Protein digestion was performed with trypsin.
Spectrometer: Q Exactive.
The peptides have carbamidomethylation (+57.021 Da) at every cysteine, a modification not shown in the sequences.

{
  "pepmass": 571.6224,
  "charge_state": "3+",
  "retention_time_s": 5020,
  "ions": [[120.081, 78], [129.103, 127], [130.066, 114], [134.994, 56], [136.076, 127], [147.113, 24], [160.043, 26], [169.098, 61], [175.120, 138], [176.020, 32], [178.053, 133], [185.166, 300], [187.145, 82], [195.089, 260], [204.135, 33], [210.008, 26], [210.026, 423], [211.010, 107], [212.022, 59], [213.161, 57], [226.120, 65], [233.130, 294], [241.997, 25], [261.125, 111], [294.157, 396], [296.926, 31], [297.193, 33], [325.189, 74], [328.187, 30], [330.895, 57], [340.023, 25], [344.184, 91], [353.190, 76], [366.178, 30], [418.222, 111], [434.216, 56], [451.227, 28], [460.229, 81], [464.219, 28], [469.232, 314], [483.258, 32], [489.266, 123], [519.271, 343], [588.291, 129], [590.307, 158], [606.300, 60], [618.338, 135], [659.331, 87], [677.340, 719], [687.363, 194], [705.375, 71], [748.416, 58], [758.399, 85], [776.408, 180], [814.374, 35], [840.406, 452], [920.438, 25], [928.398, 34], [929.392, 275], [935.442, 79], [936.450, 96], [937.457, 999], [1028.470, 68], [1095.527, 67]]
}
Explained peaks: 175.120 y_1 +R, 418.222 y_3 +GW, 590.307 y_5 +TA, 677.340 y_6 +S, 840.406 y_7 +Y, 937.457 y_8 +P, 469.232 y_8²⁺, 1095.527 y_10 +SA, 195.089 b_2 +GH, 294.157 b_3 +V, 519.271 b_6 +PGA, 618.338 b_7 +V, 705.375 b_8 +S, 353.190 b_8²⁺, 776.408 b_9 +A, 659.331 y_6-H2O, 920.438 y_8-NH3, 460.229 y_8-H2O²⁺, 687.363 b_8-H2O, 344.184 b_8-H2O²⁺, 758.399 b_9-H2O, 748.416 a_9, 169.098 AP internal, 226.120 PGA internal, 233.130 PY-CO internal, 261.125 PY internal, 325.189 VPGA internal, 483.258 PGAVSA internal, 136.076 Y immonium
Proposed sequence: GHVPGAVSAPYSTAGWR (0.99)
Modifications: none
Chemical formula: C77H113N23O22
Precursor mass error: +1.4 ppm
Neutral mass: 1711.845 Da